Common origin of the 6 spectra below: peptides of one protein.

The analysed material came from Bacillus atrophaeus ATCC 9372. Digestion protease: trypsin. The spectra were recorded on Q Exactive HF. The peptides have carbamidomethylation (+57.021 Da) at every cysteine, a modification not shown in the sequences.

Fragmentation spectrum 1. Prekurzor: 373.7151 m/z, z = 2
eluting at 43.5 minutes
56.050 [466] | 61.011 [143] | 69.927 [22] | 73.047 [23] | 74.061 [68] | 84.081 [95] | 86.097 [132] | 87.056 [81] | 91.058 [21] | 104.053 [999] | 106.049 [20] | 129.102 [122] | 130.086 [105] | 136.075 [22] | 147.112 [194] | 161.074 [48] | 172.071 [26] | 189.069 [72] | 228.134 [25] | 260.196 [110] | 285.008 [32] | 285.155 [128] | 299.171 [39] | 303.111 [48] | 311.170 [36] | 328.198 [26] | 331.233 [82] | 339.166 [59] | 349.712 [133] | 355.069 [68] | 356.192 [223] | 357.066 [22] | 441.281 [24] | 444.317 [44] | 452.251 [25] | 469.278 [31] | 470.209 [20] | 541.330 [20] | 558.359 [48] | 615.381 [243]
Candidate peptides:
#1 MGNLAIK (prob. 0.99)
Peak identities:
mz,ion
84.081,immonium K-17
86.097,immonium L/I
87.056,immonium N
104.053,immonium M
129.102,y1-18
130.086,y1-17
147.112,y1
161.074,a2
172.071,GN internal
189.069,b2
228.134,NL internal
260.196,y2
285.155,GNL internal
299.171,NLA internal
303.111,b3
331.233,y3
356.192,GNLA internal
444.317,y4
470.209,b5-17
541.330,y5-17
558.359,y5
615.381,y6

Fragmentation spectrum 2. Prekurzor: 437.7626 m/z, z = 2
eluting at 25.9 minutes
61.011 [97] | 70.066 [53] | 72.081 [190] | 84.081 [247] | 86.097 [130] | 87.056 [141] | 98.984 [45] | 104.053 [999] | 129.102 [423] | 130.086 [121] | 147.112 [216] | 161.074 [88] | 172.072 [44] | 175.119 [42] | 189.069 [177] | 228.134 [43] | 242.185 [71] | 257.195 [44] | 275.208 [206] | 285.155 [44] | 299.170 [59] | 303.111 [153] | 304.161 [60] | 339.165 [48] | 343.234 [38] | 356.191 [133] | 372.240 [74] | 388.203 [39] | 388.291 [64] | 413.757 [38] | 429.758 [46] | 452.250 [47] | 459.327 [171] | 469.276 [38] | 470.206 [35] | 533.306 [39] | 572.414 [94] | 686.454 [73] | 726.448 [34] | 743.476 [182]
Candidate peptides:
#1 MGNLAIKK (prob. 0.99)
Peak identities:
mz,ion
84.081,immonium K-17
86.097,immonium L/I
87.056,immonium N
104.053,immonium M
129.102,y1-18
130.086,y1-17
147.112,y1
161.074,a2
172.072,GN internal
189.069,b2
228.134,NL internal
242.185,IK internal
257.195,y2-18
275.208,y2
285.155,GNL internal
299.170,NLA internal
303.111,b3
356.191,b7-17^2+
372.240,y7^2+
388.291,y3
459.327,y4
470.206,b5-17
572.414,y5
686.454,y6
726.448,y7-17
743.476,y7

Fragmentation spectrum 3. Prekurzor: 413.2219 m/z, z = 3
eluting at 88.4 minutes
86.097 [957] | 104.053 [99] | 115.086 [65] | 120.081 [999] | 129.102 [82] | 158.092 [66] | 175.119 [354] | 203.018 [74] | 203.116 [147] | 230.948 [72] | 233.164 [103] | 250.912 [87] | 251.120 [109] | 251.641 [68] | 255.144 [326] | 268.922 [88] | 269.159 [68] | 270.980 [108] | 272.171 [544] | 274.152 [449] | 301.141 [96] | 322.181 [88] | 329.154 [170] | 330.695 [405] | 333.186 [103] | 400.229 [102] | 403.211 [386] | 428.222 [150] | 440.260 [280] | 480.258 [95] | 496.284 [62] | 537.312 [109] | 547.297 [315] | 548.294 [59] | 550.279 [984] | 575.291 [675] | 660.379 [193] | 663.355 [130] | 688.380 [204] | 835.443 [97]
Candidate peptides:
#1 GDRVFIFMPR (prob. 0.99)
Peak identities:
mz,ion
86.097,immonium L/I
104.053,immonium M
120.081,immonium F
158.092,y1-17
175.119,y1
255.144,y2-17
272.171,y2
329.154,b3
400.229,a4
403.211,y3
428.222,b4
547.297,a5
550.279,y4
575.291,b5
660.379,a6
663.355,y5
688.380,b6
835.443,b7

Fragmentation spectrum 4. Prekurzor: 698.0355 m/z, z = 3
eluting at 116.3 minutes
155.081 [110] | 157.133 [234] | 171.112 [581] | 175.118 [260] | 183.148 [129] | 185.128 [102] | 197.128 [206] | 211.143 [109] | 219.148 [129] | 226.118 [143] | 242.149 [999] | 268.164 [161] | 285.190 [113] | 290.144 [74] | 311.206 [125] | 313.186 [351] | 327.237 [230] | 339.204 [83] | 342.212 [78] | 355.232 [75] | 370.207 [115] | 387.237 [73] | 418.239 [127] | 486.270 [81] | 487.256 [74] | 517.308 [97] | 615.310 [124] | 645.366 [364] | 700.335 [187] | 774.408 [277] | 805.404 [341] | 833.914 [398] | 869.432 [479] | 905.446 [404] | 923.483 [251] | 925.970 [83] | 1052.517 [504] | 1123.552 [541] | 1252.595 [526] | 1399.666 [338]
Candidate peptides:
#1 IGAIAGPLFEAFMEGAVKDR (prob. 0.99)
Peak identities:
mz,ion
155.081,GP internal
157.133,AI-28 internal
171.112,b2
175.118,y1
183.148,PL-28 internal
185.128,AI internal
211.143,PL internal
226.118,AGP internal
242.149,b3
268.164,GPL internal
290.144,y2
313.186,GAIA internal
327.237,a4
339.204,IAGP internal
355.232,b4
418.239,y3
487.256,PLFE internal
517.308,y4
645.366,y6
700.335,y12^2+
774.408,y7
805.404,y14^2+
833.914,y15^2+
869.432,y16^2+
905.446,y8
925.970,y17^2+
1052.517,y9
1123.552,y10
1252.595,y11
1399.666,y12

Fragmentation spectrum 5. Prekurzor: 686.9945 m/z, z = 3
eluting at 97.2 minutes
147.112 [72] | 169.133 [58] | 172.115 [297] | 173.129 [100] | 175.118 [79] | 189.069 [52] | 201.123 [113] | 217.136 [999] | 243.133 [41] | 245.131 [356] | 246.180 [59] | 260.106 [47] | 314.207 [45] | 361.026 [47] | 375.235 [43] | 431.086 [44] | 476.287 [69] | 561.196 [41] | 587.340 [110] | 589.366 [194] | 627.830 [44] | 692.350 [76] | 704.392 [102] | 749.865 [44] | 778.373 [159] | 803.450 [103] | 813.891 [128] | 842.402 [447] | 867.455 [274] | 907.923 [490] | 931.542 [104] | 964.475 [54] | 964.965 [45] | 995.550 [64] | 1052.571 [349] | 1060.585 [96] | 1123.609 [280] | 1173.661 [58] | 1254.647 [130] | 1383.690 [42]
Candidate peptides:
#1 MLMGAGDEMAGKYDLTSLR (prob. 0.99)
Peak identities:
mz,ion
175.118,y1
189.069,MG internal
217.136,a2
245.131,b2
260.106,MGA internal
375.235,y3
476.287,y4
589.366,y5
627.830,y11^2+
692.350,y12^2+
704.392,y6
749.865,y13^2+
778.373,y14^2+
813.891,y15^2+
842.402,y16^2+
867.455,y7
907.923,y17^2+
995.550,y8
1052.571,y9
1123.609,y10
1254.647,y11
1383.690,y12
Looks chimeric with: SLLEKEIESVVK (2+), giving y1 147.112, b2 201.123, y2 246.180, b3 314.207, y7 803.450, y8 931.542, y9 1060.585

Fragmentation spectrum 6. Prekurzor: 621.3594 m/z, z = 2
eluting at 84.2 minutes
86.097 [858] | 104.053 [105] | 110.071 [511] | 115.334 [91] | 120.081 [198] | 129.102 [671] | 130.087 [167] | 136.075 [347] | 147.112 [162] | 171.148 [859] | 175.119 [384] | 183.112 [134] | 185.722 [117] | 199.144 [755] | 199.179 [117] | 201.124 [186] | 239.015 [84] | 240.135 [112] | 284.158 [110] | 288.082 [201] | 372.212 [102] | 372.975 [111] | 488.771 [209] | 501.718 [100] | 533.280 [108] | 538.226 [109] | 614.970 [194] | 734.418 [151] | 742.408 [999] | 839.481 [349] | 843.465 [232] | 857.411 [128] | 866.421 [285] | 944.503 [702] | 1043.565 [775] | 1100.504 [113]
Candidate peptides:
#1 VVVTTPELLDR (prob. 0.99)
Peak identities:
mz,ion
86.097,immonium L/I
171.148,a2
175.119,y1
183.112,VT-18 internal
199.144,b2
201.124,VT internal
742.408,y6
839.481,b8
944.503,y8
1043.565,y9

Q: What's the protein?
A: acetate--CoA ligase (BATR1942_12650, A0ABM5M020).

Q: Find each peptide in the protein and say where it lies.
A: GDRVFIFMPR (99-108), IGAIAGPLFEAFMEGAVKDR (122-141), VVVTTPELLDR (149-159), MLMGAGDEMAGKYDLTSLR (309-327), MGNLAIK (403-409), MGNLAIKK (403-410).

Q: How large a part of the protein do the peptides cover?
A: Residue count: 68 covered of 572 total (12%).